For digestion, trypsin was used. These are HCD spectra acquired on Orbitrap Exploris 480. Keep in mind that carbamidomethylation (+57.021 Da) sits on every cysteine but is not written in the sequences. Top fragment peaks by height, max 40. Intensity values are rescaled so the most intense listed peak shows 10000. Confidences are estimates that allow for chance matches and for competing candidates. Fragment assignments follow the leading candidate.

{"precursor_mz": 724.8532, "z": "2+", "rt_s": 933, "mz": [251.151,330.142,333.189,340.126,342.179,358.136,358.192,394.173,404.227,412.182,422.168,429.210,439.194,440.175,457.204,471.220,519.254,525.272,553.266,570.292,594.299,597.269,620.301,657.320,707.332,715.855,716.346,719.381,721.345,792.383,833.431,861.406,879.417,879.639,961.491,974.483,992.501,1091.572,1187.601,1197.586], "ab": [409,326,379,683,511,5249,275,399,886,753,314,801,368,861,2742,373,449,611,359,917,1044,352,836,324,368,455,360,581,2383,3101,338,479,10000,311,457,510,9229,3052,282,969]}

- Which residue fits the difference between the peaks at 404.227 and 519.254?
  Measured gap 115.027 versus residue mass 115.027: a match to aspartate (D).

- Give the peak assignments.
  333.189,y3
404.227,y4
519.254,y5
620.301,y6
721.345,y7
792.383,y8
879.417,y9
992.501,y10
1091.572,y11
358.136,b4
457.204,b5
570.292,b6
657.320,b7
861.406,y9-H2O
974.483,y10-H2O
340.126,b4-H2O
439.194,b5-H2O
440.175,b5-NH3
553.266,b6-NH3
330.142,a4
429.210,a5
715.855,precursor-H2O++
716.346,precursor-NH3++
342.179,internal-GGQV

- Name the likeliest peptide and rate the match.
  DGGQVLSATTDASAR (99%)

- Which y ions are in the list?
  y3, y4, y5, y6, y7, y8, y9, y10 and y11.

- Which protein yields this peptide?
  HEAT repeat domain-containing protein (MXAN_7309, Q1CW01), residues 89 to 103.

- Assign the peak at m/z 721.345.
  The identity of the m/z 721.345 peak is y7: the last 7 residues (TTDASAR), charge 1+.

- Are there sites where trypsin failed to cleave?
  No missed cleavages.